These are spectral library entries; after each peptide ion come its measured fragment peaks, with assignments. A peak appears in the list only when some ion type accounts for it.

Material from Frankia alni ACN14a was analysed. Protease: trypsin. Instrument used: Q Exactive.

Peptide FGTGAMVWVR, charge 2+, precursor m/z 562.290
> 104.053 , 74 = immonium M
> 120.081 , 1000 = immonium F
> 131.082 , 51 = int GT-CO
> 141.066 , 45 = int GT-H2O
> 159.077 , 136 = int GT
> 159.092 , 61 = immonium W
> 175.119 , 437 = y1
> 177.102 , 147 = a2
> 205.097 , 273 = b2
> 212.103 , 93 = int TGA-H2O
> 230.113 , 64 = int TGA
> 274.187 , 97 = y2
> 306.144 , 47 = b3
> 345.157 , 47 = b4-H2O
> 416.192 , 46 = b5-H2O
> 443.241 , 58 = y3-NH3
> 460.268 , 304 = y3
> 479.750 , 183 = y9-H2O(2+)
> 559.336 , 282 = y4
> 690.377 , 430 = y5
> 761.413 , 228 = y6
> 818.435 , 425 = y7
> 919.483 , 144 = y8
> 958.489 , 63 = y9-H2O
> 976.505 , 226 = y9
Match probability: 99%

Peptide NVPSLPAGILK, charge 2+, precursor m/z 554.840
> 86.097 , 499 = immonium L/I
> 87.056 , 24 = a1
> 129.103 , 51 = y1-H2O
> 130.086 , 25 = y1-NH3
> 141.102 , 121 = int PA-CO
> 147.113 , 59 = y1
> 157.097 , 57 = int PS-CO
> 167.082 , 84 = int PS-H2O
> 169.097 , 162 = int PA
> 169.133 , 37 = int VP-CO
> 173.128 , 80 = int SL-CO
> 185.092 , 151 = int PS
> 186.124 , 1000 = a2
> 197.128 , 48 = int VP
> 201.123 , 34 = int SL
> 214.118 , 172 = b2
> 226.118 , 28 = int PAG
> 260.197 , 41 = y2
> 280.165 , 117 = int PSL-H2O
> 298.175 , 60 = int PSL
> 339.203 , 103 = int LPAG
> 430.303 , 37 = y4
> 448.284 , 325 = y9(2+)
> 452.287 , 67 = int PAGIL
> 523.289 , 27 = int PSLPAG
> 598.393 , 440 = y6
> 711.479 , 118 = y7
> 798.508 , 171 = y8
> 895.565 , 414 = y9
Match probability: 99%